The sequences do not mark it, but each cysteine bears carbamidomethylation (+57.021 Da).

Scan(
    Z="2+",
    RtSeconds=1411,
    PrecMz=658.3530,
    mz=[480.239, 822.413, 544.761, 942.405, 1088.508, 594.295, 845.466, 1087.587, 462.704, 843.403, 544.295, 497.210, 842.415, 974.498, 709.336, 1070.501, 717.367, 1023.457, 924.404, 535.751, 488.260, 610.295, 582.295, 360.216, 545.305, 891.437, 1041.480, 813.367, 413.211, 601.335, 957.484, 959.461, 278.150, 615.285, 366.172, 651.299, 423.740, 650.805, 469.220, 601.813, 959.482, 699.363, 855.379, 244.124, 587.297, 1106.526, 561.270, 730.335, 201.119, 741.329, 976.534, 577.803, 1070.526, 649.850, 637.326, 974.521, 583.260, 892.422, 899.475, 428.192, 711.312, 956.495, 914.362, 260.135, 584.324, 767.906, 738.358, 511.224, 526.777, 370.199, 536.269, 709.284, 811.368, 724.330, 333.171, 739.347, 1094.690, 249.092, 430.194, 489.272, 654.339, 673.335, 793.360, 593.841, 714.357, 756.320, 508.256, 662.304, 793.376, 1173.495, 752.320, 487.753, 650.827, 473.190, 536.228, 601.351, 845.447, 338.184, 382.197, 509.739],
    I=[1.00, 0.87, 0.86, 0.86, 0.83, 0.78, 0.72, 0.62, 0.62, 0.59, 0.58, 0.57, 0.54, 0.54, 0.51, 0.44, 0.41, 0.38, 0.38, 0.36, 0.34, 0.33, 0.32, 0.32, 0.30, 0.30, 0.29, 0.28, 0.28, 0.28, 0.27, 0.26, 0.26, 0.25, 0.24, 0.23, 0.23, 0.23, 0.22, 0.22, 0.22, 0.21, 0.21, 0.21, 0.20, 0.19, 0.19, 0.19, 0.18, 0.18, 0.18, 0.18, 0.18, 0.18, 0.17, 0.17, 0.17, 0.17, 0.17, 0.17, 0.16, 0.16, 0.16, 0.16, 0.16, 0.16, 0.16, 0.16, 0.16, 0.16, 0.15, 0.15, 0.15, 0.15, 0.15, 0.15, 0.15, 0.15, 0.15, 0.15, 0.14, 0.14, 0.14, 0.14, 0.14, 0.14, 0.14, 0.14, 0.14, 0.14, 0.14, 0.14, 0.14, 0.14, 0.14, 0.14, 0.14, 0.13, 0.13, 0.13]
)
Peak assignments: 360.216 y3 | 717.367 y6 | 845.466 y7 | 974.521 y8 | 487.753 y8^2+ | 1087.587 y9 | 544.295 y9^2+ | 714.357 b6 | 843.403 b7 | 956.495 b8 | 1070.526 b9 | 584.324 y5-18 | 699.363 y6-18 | 957.484 y8-17 | 582.295 b5-17 | 201.119 a2 | 649.850 precursor-17^2+
Peptide: DIIEKDELNVK [very high]
Modified residues: none
Formula: C57H98N14O21
Calculated monoisotopic mass: 1314.7031 Da
Precursor mass error: -8.8 ppm
Bond coverage: 8 of 10
Residues the ladder does not order: D1-I2, V10-K11

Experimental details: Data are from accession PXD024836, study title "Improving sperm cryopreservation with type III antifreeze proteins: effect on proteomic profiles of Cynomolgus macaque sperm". Peptides were generated by digestion with trypsin. Data acquired on timsTOF Pro.